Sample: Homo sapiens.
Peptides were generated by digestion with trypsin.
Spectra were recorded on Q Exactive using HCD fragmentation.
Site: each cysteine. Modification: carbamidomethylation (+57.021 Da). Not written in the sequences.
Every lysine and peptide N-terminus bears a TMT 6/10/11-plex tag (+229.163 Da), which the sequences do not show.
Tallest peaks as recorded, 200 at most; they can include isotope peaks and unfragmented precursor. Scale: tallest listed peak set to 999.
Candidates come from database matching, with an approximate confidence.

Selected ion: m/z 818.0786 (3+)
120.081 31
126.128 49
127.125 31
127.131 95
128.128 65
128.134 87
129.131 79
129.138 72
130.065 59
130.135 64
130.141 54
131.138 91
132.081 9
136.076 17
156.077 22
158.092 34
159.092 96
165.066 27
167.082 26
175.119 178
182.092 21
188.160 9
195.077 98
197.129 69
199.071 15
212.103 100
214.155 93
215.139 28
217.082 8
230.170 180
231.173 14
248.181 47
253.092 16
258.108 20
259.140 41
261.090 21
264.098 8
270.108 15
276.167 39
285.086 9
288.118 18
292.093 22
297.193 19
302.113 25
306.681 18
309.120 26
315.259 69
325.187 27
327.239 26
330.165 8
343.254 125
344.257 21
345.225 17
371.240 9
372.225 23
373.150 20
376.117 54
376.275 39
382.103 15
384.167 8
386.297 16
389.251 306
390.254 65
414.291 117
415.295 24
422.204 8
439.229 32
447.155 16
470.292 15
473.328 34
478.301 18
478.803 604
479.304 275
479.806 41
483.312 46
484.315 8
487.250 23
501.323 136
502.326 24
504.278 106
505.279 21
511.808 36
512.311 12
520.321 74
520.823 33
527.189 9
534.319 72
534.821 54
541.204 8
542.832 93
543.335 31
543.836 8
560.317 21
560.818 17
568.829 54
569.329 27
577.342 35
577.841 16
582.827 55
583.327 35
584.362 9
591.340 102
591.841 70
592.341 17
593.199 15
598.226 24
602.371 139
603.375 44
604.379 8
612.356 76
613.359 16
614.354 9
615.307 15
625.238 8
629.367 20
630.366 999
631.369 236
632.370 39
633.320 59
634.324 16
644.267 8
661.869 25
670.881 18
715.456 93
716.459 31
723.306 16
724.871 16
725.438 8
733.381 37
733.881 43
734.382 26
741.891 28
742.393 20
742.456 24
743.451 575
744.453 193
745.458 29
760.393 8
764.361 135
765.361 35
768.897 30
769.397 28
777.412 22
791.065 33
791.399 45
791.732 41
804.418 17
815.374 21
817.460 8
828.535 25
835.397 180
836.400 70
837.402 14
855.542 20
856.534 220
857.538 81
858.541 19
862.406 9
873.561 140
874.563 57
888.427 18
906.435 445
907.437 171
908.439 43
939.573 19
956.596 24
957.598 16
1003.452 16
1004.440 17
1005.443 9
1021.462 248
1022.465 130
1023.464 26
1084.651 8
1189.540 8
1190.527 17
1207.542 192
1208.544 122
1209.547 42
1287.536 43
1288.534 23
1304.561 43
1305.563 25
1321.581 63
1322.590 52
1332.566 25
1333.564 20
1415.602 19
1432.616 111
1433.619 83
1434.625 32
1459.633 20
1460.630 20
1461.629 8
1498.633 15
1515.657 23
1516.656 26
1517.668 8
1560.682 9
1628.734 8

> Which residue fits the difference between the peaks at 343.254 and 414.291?
The match is alanine (A): gap 71.037, residue mass 71.037.

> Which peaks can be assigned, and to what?
175.12 (y1), 276.17 (y2), 389.25 (y3), 504.28 (y4), 633.32 (y5), 764.36 (y6), 835.40 (y7), 906.44 (y8), 1021.46 (y9), 1207.54 (y10), 1321.58 (y11), 343.25 (b1), 414.29 (b2), 501.32 (b3), 630.37 (b4), 743.45 (b5), 856.53 (b6), 158.09 (y1-NH3), 259.14 (y2-NH3), 371.24 (y3-H2O), 372.23 (y3-NH3), 487.25 (y4-NH3), 615.31 (y5-H2O), 888.43 (y8-H2O), 1003.45 (y9-H2O), 1004.44 (y9-NH3), 1189.54 (y10-H2O), 1304.56 (y11-NH3), 1432.62 (y12-NH3), 483.31 (b3-H2O), 612.36 (b4-H2O), 725.44 (b5-H2O), 939.57 (b7-CH4SO), 315.26 (a1), 386.30 (a2), 473.33 (a3), 602.37 (a4), 715.46 (a5), 828.54 (a6), 197.13 (LT-H2O internal), 199.07 (SE-H2O internal), 215.14 (LT internal), 217.08 (SE internal), 258.11 (DAA internal), 261.09 (ME internal), 270.11 (ASE-H2O internal), 288.12 (ASE internal), 302.11 (WD internal), 330.17 (SEI internal), 373.15 (WDA internal), 376.12 (MED internal), 447.16 (AMED internal), 159.09 (immonium W), 230.17 (cleaved tag), 126.13 (reporter), 127.13 (reporter), 127.13 (reporter), 128.13 (reporter), 128.13 (reporter), 129.13 (reporter), 129.14 (reporter), 130.14 (reporter), 130.14 (reporter), 131.14 (reporter), 231.17 (cleaved tag isotope), 344.26 (b1 isotope), 390.25 (y3 isotope), 415.30 (b2 isotope), 484.32 (b3-H2O isotope), 502.33 (b3 isotope), 505.28 (y4 isotope), 603.38 (a4 isotope), 604.38 (a4 2nd isotope), 613.36 (b4-H2O isotope), 631.37 (b4 isotope), 632.37 (b4 2nd isotope), 634.32 (y5 isotope), 716.46 (a5 isotope), 744.45 (b5 isotope), 745.46 (b5 2nd isotope), 765.36 (y6 isotope), 836.40 (y7 isotope), 837.40 (y7 2nd isotope), 857.54 (b6 isotope), 858.54 (b6 2nd isotope), 907.44 (y8 isotope), 908.44 (y8 2nd isotope), 1005.44 (y9-NH3 isotope), 1022.47 (y9 isotope), 1023.46 (y9 2nd isotope), 1208.54 (y10 isotope), 1209.55 (y10 2nd isotope), 1305.56 (y11-NH3 isotope), 1322.59 (y11 isotope), 1433.62 (y12-NH3 isotope), 1434.63 (y12-NH3 2nd isotope)

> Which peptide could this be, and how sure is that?
LASEILM[Oxidation]QNWDAAMEDLTR
Assignment confidence: 90%

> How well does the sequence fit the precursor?
The mass error is +6.6 ppm, as the calculated m/z is 818.0732.

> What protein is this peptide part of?
Eukaryotic translation initiation factor 3 subunit E (EIF3E, P60228), residues 173 to 191.

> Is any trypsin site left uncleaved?
No missed cleavages.

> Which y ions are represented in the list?
y1, y2, y3, y4, y5, y6, y7, y8, y9, y10 and y11.